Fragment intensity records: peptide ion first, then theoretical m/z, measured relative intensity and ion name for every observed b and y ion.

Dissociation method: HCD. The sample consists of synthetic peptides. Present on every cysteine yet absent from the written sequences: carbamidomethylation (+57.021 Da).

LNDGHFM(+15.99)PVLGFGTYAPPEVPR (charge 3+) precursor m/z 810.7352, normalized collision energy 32
175.12 30 y1+
228.13 20 b2+
272.17 70 y2+
299.17 70 y5++
347.70 330 y6++
371.24 80 y3+
416.18 40 b7++
464.70 20 b8++
514.24 40 b9++
537.24 30 b5+
570.78 20 b10++
597.34 210 y5+
599.29 40 b11++
672.82 20 b12++
684.31 60 b6+
694.39 999 y6+
701.33 20 b13++
751.86 20 b14++
765.43 360 y7+
831.35 190 b7+
928.49 190 y8+
1027.47 100 b9+
1029.54 70 y9+
1086.56 130 y10+
1140.55 80 b10+
1197.57 70 b11+
1233.63 30 y11+
1290.65 70 y12+
1344.64 20 b12+
1403.73 30 y13+
1502.71 10 b14+

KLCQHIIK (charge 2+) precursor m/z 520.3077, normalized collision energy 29
147.11 999 y1+
242.19 246 b2+
260.20 885 y2+
334.17 426 b5++
373.28 147 y3+
390.71 819 b6++
399.72 82 y6++
402.22 16 b3+
447.25 377 b7++
456.26 262 y7++
510.34 180 y4+
638.40 147 y5+
667.33 901 b5+
780.42 983 b6+
798.43 933 y6+
893.50 704 b7+
911.51 885 y7+

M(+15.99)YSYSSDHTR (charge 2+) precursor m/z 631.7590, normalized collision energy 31
175.12 60 y1+
276.17 80 y2+
311.11 500 b2+
351.66 30 y6++
398.14 200 b3+
413.23 310 y3+
433.19 30 y7++
476.71 70 y8++
528.25 70 y4+
558.24 40 y9++
615.28 200 y5+
702.32 519 y6+
865.38 529 y7+
952.41 999 y8+
1115.48 130 y9+

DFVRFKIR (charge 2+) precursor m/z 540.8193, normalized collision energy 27
175.12 230 y1+
263.10 30 b2+
288.20 20 y2+
409.77 30 y6++
453.76 10 b7++
483.31 999 y7++
518.27 20 b4+
563.37 50 y4+
793.44 20 b6+
906.52 100 b7+

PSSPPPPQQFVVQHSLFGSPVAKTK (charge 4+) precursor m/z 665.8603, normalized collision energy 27
185.09 101 b2+
272.12 114 b3+
322.21 164 y6++
369.18 101 b4+
394.24 38 y8++
466.23 480 b5+
467.77 51 y9++
563.28 316 b6+
582.33 38 y16+++
643.41 291 y6+
700.05 63 y19+++
700.39 164 y13++
732.40 266 y20+++
749.92 430 y14++
764.75 266 y21+++
787.47 152 y8+
788.39 164 b8+
797.11 619 y22+++
799.46 582 y15++
826.12 63 y23+++
863.95 114 b16++
872.99 999 y16++
916.45 126 b9+
934.54 164 y9+
937.02 911 y17++
1001.05 228 y18++
1047.62 51 y10+
1049.58 519 y19++
1098.10 63 y20++
1146.63 63 y21++

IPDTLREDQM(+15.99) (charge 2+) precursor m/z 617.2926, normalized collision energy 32
166.05 300 y1+
211.14 60 b2+
294.11 50 y2+
326.17 20 b3+
409.14 20 y3+
427.22 40 b4+
470.74 10 b8++
560.75 999 y9++
694.28 100 y5+
696.40 20 b6+
807.37 110 y6+
908.41 290 y7+
940.47 110 b8+
1023.44 500 y8+
1068.53 70 b9+
1120.49 430 y9+

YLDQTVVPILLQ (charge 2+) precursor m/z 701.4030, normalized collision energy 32
147.08 999 y1+
260.16 569 y2+
277.15 80 b2+
373.24 100 y3+
392.18 100 b3+
520.24 70 b4+
583.38 450 y5+
621.29 80 b5+
682.45 180 y6+
720.36 190 b6+
819.42 270 b7+
916.48 40 b8+
1029.56 130 b9+
1125.65 10 y10+
1142.65 40 b10+

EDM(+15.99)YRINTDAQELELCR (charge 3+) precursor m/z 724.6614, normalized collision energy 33
175.12 190 y1+
245.08 30 b2+
335.15 230 y2+
392.11 50 b3+
448.23 490 y3+
577.28 769 y4+
577.74 100 b9++
613.26 60 b10++
677.29 30 b11++
690.36 999 y5+
711.28 70 b5+
741.81 20 b12++
809.40 70 y13++
819.40 899 y6+
824.36 70 b6+
890.94 80 y14++
938.40 100 b7+
947.46 340 y7+
964.45 70 y15++
1018.50 220 y8+
1039.45 30 b8+
1133.53 80 y9+
1154.48 150 b9+
1225.52 200 b10+

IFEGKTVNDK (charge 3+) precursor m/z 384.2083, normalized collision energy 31
147.11 519 y1+
261.16 100 b2+
262.14 280 y2+
352.70 60 y6++
376.18 470 y3+
381.21 290 y7++
445.73 240 y8++
475.25 280 y4+
519.27 639 y9++
576.30 759 y5+
704.39 130 y6+
761.42 999 y7+
890.46 160 y8+

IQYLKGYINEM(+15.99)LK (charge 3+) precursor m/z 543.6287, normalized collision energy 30
147.11 100 y1+
242.15 460 b2+
260.20 90 y2+
382.20 30 y6++
405.21 120 b3+
407.23 70 y3+
490.28 20 b8++
536.27 70 y4+
556.29 639 y9++
612.84 240 y10++
650.32 320 y5+
694.37 999 y11++
741.89 20 b12++
758.40 430 y12++
763.40 180 y6+
866.48 90 b7+
926.47 110 y7+
983.49 599 y8+
1111.58 200 y9+
1224.67 40 y10+

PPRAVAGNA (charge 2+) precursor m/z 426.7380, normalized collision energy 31
204.10 110 y2+
261.16 120 b5++
296.68 140 b6++
325.19 70 b7++
351.21 70 b3+
382.21 230 b8++
422.25 60 b4+
521.32 170 b5+
592.36 270 b6+
649.38 899 b7+
658.36 100 y7+
755.42 999 y8+
763.42 270 b8+

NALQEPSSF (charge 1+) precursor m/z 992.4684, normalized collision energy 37
166.09 270 y1+
186.09 859 b2+
253.12 340 y2+
299.17 999 b3+
340.15 140 y3+
427.23 80 b4+
437.20 500 y4+
556.27 50 b5+
566.25 10 y5+